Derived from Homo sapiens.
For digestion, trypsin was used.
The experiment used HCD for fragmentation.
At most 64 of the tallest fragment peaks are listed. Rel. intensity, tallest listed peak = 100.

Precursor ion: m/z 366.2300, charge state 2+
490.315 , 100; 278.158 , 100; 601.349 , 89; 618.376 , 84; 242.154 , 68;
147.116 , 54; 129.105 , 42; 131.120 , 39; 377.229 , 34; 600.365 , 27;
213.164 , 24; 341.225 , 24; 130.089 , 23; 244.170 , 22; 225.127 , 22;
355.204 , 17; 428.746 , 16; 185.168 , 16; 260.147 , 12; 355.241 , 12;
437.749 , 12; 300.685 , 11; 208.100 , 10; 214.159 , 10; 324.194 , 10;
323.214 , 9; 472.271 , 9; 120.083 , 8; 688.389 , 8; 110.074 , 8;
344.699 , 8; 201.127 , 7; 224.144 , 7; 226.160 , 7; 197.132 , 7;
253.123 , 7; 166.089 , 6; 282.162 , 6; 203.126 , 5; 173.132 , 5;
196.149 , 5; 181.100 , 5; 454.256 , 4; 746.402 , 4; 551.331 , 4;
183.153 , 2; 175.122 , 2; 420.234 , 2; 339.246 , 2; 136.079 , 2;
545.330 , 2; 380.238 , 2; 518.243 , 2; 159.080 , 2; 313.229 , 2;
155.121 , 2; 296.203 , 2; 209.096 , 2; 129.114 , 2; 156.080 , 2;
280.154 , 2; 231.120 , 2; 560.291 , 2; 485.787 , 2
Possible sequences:
* IQLVMK, low
* LQLVMK, low
Precursor neutral mass: 730.445 Da
Ion assignments (first sequence): y1-H2O (129.105), y1-NH3 (130.089), y1 (147.116), internal LV-CO (185.168), internal VM-CO (203.126), internal LV (213.164), a2 (214.159), b2-H2O (224.144), b2-NH3 (225.127), internal VM (231.120), b2 (242.154), y2-H2O (260.147), y2 (278.158), internal QLV (341.225), b3 (355.241), y3 (377.229), y4 (490.315), y5-NH3 (601.349), y5 (618.376)